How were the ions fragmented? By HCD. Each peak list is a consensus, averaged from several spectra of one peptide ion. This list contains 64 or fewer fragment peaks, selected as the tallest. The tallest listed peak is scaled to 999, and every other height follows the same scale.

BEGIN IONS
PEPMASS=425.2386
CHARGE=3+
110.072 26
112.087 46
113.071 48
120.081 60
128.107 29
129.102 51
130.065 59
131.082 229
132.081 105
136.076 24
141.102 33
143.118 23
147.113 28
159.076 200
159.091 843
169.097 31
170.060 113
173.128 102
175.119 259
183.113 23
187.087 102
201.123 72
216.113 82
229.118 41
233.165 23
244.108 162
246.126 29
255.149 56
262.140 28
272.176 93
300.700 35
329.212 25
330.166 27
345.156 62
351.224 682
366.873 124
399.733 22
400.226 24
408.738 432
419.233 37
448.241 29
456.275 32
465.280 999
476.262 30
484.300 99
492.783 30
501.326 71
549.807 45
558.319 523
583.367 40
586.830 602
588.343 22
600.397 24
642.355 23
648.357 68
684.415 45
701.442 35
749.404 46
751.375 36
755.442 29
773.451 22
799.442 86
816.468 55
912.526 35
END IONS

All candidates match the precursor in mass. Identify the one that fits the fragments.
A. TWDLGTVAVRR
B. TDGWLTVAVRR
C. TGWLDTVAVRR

C, namely TGWLDTVAVRR. Matches among the b and y ions: 7 for A, 7 for B and 13 for C.

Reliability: 0.99
Interpreted peaks: 112.087: R-NH3 immonium | 131.082: a2+ | 159.076: b2+ | 159.091: W immonium | 173.128: int(TV-CO) | 175.119: y1+ | 183.113: int(TV-H2O) | 201.123: int(TV) | 216.113: int(GW-CO) | 229.118: int(LD) | 244.108: int(GW) | 300.700: y5++ | 330.166: int(LDT) | 345.156: b3+ | 351.224: y6++ | 399.733: y7-H2O++ | 400.226: y7-NH3++ | 408.738: y7++ | 419.233: precursor-H2O+++ | 456.275: y8-H2O++ | 465.280: y8++ | 484.300: y4-NH3+ | 501.326: y4+ | 549.807: y9-NH3++ | 558.319: y9++ | 583.367: y5-NH3+ | 586.830: y10++ | 600.397: y5+ | 684.415: y6-NH3+ | 701.442: y6+ | 799.442: y7-NH3+ | 816.468: y7+ | 912.526: y8-NH3+